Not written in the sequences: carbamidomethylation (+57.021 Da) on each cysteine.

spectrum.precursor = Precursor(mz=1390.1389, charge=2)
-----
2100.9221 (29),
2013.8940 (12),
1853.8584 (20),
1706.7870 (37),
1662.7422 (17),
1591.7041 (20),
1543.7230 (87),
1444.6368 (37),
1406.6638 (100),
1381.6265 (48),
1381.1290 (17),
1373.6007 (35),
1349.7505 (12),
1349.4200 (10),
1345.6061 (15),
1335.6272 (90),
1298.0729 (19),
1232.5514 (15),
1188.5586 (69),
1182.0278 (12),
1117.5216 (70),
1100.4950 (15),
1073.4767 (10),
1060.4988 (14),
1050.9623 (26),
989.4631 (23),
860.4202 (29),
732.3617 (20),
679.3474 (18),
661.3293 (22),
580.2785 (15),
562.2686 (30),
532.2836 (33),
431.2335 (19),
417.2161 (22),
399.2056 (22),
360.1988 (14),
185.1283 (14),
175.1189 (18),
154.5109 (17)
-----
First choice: AIMTYVSCFYHAFAGAEQAETAANR
Probability correct: 99%
PTMs: only the fixed ones | Elemental formula: C122H179N33O38S2 | Calculated mass: 2778.2530 Da | Share of listed intensity explained: 97%
Fragment annotation: y1+ +R (175.1189); y3+ +AN (360.1988); y4+ +A (431.2335); y5+ +T (532.2836); y6+ +E (661.3293); y7+ +A (732.3617); y8+ +Q (860.4202); y9+ +E (989.4631); y10+ +A (1060.4988); y11+ +G (1117.5216); y12+ +A (1188.5586); y13+ +F (1335.6272); y14+ +A (1406.6638); y15+ +H (1543.7230); y16+ +Y (1706.7870); y17+ +F (1853.8584); y18+ +C (2013.8940); y19+ +S (2100.9221); y19++ (1050.9623); y20++ +V (1100.4950); y21++ +Y (1182.0278); y22++ +T (1232.5514); y23++ +M (1298.0729); b2+ +AI (185.1283); b4+ +MT (417.2161); b5+ +Y (580.2785); b6+ +V (679.3474); b9+ +SCF (1073.4767); b11+ +YH (1373.6007); b12+ +A (1444.6368); b13+ +F (1591.7041); b14+ +A (1662.7422); y24-H2O++ (1345.6061); b4-H2O+ (399.2056); b5-H2O+ (562.2686); precursor-H2O++ (1381.1290); precursor-NH3++ (1381.6265)

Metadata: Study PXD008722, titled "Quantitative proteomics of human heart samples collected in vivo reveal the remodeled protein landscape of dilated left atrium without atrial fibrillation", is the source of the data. The origin of the sample is Homo sapiens. Experimental condition: material: right atrium biopsy; clinical group: mitral valve regurgitation; fraction: 6. The peptides result from digestion with trypsin. Measured on Q Exactive (HCD).